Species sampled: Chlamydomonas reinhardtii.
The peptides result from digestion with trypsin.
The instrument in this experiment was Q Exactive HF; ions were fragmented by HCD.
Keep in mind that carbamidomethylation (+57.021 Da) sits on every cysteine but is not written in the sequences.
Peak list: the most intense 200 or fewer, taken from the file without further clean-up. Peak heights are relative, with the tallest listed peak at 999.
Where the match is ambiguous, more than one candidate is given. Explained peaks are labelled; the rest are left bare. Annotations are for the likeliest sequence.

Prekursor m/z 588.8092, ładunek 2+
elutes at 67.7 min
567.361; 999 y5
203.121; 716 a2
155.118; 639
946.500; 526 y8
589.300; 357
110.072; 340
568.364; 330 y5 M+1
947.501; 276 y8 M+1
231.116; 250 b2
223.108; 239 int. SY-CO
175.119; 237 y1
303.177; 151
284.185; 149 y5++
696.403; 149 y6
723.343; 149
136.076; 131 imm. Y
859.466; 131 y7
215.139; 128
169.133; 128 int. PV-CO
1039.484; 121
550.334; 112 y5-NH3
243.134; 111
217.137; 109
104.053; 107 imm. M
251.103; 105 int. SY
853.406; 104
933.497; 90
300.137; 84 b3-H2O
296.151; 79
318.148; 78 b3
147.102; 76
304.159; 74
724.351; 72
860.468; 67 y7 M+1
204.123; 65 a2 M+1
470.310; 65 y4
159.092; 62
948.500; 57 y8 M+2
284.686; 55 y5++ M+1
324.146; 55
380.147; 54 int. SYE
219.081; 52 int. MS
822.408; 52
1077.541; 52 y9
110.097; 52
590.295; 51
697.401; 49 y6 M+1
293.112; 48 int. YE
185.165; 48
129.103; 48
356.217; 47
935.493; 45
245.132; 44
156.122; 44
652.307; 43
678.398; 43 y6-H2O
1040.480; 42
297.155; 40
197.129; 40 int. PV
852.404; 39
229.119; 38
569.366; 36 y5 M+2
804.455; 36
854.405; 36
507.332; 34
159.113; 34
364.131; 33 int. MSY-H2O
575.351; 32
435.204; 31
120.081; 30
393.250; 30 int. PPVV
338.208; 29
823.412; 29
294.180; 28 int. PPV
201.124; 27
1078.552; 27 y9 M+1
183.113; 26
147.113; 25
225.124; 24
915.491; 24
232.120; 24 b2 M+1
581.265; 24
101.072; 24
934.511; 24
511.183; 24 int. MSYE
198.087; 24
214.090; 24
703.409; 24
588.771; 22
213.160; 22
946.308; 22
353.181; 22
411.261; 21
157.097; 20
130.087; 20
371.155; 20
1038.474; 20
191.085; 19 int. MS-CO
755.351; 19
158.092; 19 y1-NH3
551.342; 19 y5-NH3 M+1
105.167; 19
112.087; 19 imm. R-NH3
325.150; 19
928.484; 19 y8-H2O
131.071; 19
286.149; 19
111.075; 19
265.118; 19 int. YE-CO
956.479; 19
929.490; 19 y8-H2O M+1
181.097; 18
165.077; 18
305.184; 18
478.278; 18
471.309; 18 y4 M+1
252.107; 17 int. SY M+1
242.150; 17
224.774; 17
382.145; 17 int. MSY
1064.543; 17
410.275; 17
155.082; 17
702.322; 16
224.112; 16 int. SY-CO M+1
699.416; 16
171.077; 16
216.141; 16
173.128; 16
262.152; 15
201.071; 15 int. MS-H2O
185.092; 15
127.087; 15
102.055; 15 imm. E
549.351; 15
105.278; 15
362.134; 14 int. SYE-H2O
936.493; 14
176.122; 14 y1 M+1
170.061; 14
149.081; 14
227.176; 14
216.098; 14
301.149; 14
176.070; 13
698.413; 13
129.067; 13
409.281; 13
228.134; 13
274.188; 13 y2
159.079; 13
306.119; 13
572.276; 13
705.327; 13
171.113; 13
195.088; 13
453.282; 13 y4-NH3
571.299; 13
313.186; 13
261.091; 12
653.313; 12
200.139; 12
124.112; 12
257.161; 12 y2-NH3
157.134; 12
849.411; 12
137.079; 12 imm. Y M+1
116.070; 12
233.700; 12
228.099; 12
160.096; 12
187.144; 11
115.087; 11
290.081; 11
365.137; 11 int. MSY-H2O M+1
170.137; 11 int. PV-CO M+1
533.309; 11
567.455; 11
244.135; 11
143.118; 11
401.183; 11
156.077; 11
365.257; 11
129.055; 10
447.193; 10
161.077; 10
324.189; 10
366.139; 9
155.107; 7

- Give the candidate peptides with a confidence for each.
  VMSYEPPVVR
Probability: 0.99

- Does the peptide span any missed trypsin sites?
  No missed sites.

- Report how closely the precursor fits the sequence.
  We calculate m/z 588.8077, so the error is +2.5 ppm.

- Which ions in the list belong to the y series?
  y1, y2, y4, y5, y6, y7, y8 and y9.

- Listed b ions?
  b2 and b3.